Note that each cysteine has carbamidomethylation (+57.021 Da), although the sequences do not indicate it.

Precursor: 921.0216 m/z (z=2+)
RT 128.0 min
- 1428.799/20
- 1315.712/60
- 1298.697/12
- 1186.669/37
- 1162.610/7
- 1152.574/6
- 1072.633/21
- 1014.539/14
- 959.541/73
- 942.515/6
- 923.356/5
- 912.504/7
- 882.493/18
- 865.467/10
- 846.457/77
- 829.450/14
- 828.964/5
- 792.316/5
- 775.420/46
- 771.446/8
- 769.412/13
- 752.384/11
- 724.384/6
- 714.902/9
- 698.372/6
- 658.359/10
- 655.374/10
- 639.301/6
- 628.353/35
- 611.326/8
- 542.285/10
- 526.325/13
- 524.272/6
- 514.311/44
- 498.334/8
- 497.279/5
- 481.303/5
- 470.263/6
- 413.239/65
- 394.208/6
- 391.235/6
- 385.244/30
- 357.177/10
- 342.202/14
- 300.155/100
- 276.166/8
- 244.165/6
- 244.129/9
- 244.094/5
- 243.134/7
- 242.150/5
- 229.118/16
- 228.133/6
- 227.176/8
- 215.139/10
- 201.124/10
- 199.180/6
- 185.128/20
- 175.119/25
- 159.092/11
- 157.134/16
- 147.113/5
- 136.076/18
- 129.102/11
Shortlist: {"ALDLIENLLAFNPNKR": "99%"}
Mods: none; Formula: C83H137N23O24; Calculated monoisotopic mass: 1840.0207 Da; Bond coverage: 12 of 15; From protein: Mitogen-activated protein kinase (NEMVEDRAFT_v1g116697, A7SFQ0); Species: Nematostella vectensis; Order not shown by the fragments: A1-L2, P13-K15
Assigned peaks:
m/z 157.134: a2
m/z 175.119: y1
m/z 185.128: b2
m/z 199.180: LI-CO internal
m/z 201.124: LD-CO internal
m/z 215.139: IE-CO internal
m/z 227.176: LI internal
m/z 228.133: NL internal
m/z 229.118: LD internal
m/z 243.134: IE internal
m/z 244.094: EN internal
m/z 300.155: b3
m/z 342.202: LDL internal
m/z 357.177: IEN internal
m/z 385.244: a4
m/z 413.239: b4
m/z 470.263: LIEN internal
m/z 497.279: y4-NH3
m/z 514.311: y4
m/z 526.325: b5
m/z 611.326: y5-NH3
m/z 628.353: y5
m/z 655.374: b6
m/z 658.359: y11²⁺
m/z 714.902: y12²⁺
m/z 752.384: b7-NH3
m/z 769.412: b7
m/z 771.446: y13²⁺
m/z 775.420: y6
m/z 828.964: y14²⁺
m/z 846.457: y7
m/z 865.467: b8-NH3
m/z 882.493: b8
m/z 912.504: parent-NH3²⁺
m/z 942.515: y8-NH3
m/z 959.541: y8
m/z 1072.633: y9
m/z 1186.669: y10
m/z 1298.697: y11-NH3
m/z 1315.712: y11
m/z 1428.799: y12

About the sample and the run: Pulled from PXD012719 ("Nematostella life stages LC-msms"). Origin (species): Nematostella vectensis. Enzymatic digestion was performed using trypsin. These are HCD spectra acquired on Q Exactive.